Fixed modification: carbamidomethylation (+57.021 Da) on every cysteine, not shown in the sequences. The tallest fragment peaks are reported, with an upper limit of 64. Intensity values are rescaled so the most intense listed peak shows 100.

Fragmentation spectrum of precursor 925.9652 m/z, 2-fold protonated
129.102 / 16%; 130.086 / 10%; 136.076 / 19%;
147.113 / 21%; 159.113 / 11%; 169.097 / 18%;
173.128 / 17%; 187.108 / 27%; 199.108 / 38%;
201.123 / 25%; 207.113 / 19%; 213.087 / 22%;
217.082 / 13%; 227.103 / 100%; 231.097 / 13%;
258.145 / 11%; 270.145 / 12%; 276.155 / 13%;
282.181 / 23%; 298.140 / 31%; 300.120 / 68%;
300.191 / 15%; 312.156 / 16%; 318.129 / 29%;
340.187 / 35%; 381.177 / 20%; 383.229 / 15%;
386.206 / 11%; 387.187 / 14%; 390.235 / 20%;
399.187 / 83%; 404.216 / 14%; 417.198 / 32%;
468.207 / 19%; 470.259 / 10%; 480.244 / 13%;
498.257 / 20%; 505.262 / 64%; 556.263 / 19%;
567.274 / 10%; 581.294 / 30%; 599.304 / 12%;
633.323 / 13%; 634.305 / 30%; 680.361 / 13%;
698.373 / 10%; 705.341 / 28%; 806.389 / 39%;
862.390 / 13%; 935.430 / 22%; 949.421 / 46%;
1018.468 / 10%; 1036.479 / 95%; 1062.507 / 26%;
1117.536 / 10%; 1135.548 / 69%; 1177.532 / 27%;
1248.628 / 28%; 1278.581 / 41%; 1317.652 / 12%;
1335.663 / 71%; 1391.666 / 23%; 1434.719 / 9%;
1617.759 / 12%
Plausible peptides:
- VSETVSLVTETAETQEK, 99%
Modifications: none; Formula: C77H131N19O33; Monoisotopic mass: 1849.9157 Da; Error: +0.1 ppm; Explained intensity: 63%; Residues the ladder does not order: V1-S2, E3-T4
Explained peaks:
129.102 / 16% = y1-H2O; 130.086 / 10% = y1-NH3; 136.076 / 19% = unassigned;
147.113 / 21% = y1; 159.113 / 11% = a2; 169.097 / 18% = b2-H2O;
173.128 / 17% = TV-CO internal; 187.108 / 27% = b2; 199.108 / 38% = unassigned;
201.123 / 25% = TV internal; 207.113 / 19% = unassigned; 213.087 / 22% = ET-H2O internal;
217.082 / 13% = SE internal; 227.103 / 100% = unassigned; 231.097 / 13% = ET internal;
258.145 / 11% = y2-H2O; 270.145 / 12% = unassigned; 276.155 / 13% = y2;
282.181 / 23% = VSL-H2O internal; 298.140 / 31% = b3-H2O; 300.120 / 68% = SET-H2O internal;
300.191 / 15% = VSL internal; 312.156 / 16% = unassigned; 318.129 / 29% = SET internal;
340.187 / 35% = unassigned; 381.177 / 20% = unassigned; 383.229 / 15% = unassigned;
386.206 / 11% = y3-H2O; 387.187 / 14% = y3-NH3; 390.235 / 20% = unassigned;
399.187 / 83% = b4-H2O; 404.216 / 14% = y3; 417.198 / 32% = b4;
468.207 / 19% = unassigned; 470.259 / 10% = unassigned; 480.244 / 13% = unassigned;
498.257 / 20% = b5-H2O; 505.262 / 64% = y4; 556.263 / 19% = unassigned;
567.274 / 10% = unassigned; 581.294 / 30% = unassigned; 599.304 / 12% = unassigned;
633.323 / 13% = unassigned; 634.305 / 30% = y5; 680.361 / 13% = unassigned;
698.373 / 10% = b7-H2O; 705.341 / 28% = y6; 806.389 / 39% = y7;
862.390 / 13% = unassigned; 935.430 / 22% = y8; 949.421 / 46% = unassigned;
1018.468 / 10% = y9-H2O; 1036.479 / 95% = y9; 1062.507 / 26% = unassigned;
1117.536 / 10% = y10-H2O; 1135.548 / 69% = y10; 1177.532 / 27% = unassigned;
1248.628 / 28% = y11; 1278.581 / 41% = unassigned; 1317.652 / 12% = y12-H2O;
1335.663 / 71% = y12; 1391.666 / 23% = unassigned; 1434.719 / 9% = y13;
1617.759 / 12% = unassigned

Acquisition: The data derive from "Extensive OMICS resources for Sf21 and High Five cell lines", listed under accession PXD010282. Species listed for the study: Spodoptera frugiperda and Trichoplusia ni. The sample: strain: Sf21; material: cells; extract: tryptic peptides, high pH reversed-phase prefractionated; method: MaxQuant Andromeda peak list, HCD FTMS. The protease here was trypsin. These are deconvoluted peaks, so an ion of higher charge, the precursor included, can appear at its 1+ m/z.